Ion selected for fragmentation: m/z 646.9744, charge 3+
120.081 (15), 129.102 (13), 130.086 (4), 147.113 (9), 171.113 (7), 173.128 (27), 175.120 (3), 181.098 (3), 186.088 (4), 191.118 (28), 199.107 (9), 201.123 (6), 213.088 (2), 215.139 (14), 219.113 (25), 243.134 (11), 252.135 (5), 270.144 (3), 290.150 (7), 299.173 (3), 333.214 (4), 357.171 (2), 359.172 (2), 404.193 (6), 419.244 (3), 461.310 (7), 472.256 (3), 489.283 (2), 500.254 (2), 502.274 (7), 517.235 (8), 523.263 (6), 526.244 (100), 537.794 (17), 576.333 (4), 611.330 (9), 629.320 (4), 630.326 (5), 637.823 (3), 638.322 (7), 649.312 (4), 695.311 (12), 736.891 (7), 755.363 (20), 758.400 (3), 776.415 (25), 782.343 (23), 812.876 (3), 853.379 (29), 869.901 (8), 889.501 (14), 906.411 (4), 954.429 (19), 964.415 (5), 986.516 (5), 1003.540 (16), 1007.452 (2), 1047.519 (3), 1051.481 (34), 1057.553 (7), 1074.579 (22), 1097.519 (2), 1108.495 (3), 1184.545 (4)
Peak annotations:
* 120.081 = imm(F)
* 129.102 = y1-H2O
* 130.086 = y1-NH3
* 147.113 = y1
* 173.128 = a2
* 201.123 = b2
* 649.312 = y12 2+
* 755.363 = b7
* 812.876 = y15 2+
* 853.379 = b16 2+
* 869.901 = y16 2+
* 1097.519 = y10
* 1184.545 = y11
Top candidate: SINDPDLSSGSKFQDNSK (fairly high)
Modified residues: none; Precursor error: +2.4 ppm; Backbone bonds with an ion: 7 of 17; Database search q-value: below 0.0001; Protein match: TonB-dependent receptor (Celly_1047, F0RES1); Position in protein: 507-524; Precursor neutral mass: 1937.901 Da; Order not shown by the fragments: S1-I2, D4-D6, S9-N16
Probable second peptide in the scan: AFANLEADKSVK [z=2] - b2 219.113, b3 290.150, y3 333.214, b4 404.193, y4 461.310, y5 576.333, y7 776.415, y8 889.501, y9 1003.540, y10 1074.579

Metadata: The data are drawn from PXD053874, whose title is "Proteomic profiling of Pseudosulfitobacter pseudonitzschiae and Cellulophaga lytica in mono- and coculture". Organisms in this study: Cellulophaga lytica and Pseudosulfitobacter pseudonitzschiae. Recorded for this sample: material: cells from agar colonies; medium: RMAR agar (1.2% agar). Proteins were subjected to digestion with trypsin. Fragmentation was carried out by HCD, with Orbitrap Exploris 480 as the instrument.